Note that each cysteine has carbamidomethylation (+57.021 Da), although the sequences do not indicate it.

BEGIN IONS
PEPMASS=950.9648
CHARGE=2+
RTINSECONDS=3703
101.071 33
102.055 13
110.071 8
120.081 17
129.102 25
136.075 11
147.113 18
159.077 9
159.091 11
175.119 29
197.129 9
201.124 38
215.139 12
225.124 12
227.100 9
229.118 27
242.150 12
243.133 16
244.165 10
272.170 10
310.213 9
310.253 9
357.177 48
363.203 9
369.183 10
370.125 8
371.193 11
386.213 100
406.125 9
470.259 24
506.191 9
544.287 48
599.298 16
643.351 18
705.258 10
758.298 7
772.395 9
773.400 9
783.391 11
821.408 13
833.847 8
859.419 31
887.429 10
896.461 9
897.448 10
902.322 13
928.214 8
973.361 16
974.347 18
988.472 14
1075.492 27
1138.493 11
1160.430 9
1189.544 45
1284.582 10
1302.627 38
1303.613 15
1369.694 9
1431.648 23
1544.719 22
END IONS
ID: DLQLELNSESEVGTPGGR
Probability correct: 0.99
PTMs: none | Formula: C78H129N23O32 | Mass error: -1.2 ppm | Cleavages seen: 13 of 17 | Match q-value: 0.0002
Explained peaks: {"386.213": "y4", "357.177": "b3", "544.287": "y6", "1189.544": "y12", "1302.627": "y13", "201.124": "a2", "101.071": "imm. Q", "859.419": "y9", "175.119": "y1", "229.118": "b2", "1075.492": "y11", "470.259": "b4", "643.351": "y7", "243.133": "int(LE)", "599.298": "b5", "988.472": "y10", "102.055": "imm. E", "215.139": "int(LE-CO)", "242.150": "int(LQ)", "225.124": "int(LE-H2O)", "371.193": "int(QLE)", "369.183": "y4-NH3", "159.077": "int(GT)", "772.395": "y8"}

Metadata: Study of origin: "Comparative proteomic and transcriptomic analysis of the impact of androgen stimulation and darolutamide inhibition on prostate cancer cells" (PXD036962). Material from Homo sapiens was analysed. Peptides were produced with trypsin as the protease. Run on Q Exactive Plus, fragmented with HCD.